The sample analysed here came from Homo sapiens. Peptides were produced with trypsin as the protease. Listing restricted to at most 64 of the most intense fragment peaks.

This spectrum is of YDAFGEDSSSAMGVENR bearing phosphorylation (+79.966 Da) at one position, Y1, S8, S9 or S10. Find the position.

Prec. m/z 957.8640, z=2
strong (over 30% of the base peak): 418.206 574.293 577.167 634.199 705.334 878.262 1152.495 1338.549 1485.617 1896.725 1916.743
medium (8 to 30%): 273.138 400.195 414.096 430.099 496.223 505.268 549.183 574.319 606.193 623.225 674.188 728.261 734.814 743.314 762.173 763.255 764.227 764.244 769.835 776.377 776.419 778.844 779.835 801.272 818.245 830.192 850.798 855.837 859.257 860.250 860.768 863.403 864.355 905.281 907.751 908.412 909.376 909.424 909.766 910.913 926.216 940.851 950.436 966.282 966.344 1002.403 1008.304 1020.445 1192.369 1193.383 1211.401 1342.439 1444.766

On the basis of b4 at 577.167, b7 at 878.262 and y11 at 1152.495, the site that fits is Y1, not S8. Localization to Y1 is in line with b4 at 577.167, b7 at 878.262 and y11 at 1152.495; localization to S9 is not. The signal assigned to b4 at 577.167, b7 at 878.262 and y11 at 1152.495 is compatible with Y1 and not with S10. Site = Y1; peptide = Y(+79.97)DAFGEDSSSAMGVENR.

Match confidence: 99%
Identified fragments:
| m/z | ion |
|---|---|
| 418.206 | y3 |
| 574.293 | y5 |
| 705.334 | y6 |
| 776.377 | y7 |
| 863.403 | y8 |
| 950.436 | y9 |
| 1152.495 | y11 |
| 1338.549 | y13 |
| 1485.617 | y14 |
| 743.314 | y14^2+ |
| 778.844 | y15^2+ |
| 430.099 | b3 |
| 577.167 | b4 |
| 634.199 | b5 |
| 878.262 | b7 |
| 400.195 | y3-H2O |
| 1020.445 | y10-NH3 |
| 734.814 | y14-NH3^2+ |
| 769.835 | y15-H2O^2+ |
| 860.250 | b7-H2O |
| 1192.369 | b11-H2O |
| 606.193 | a5 |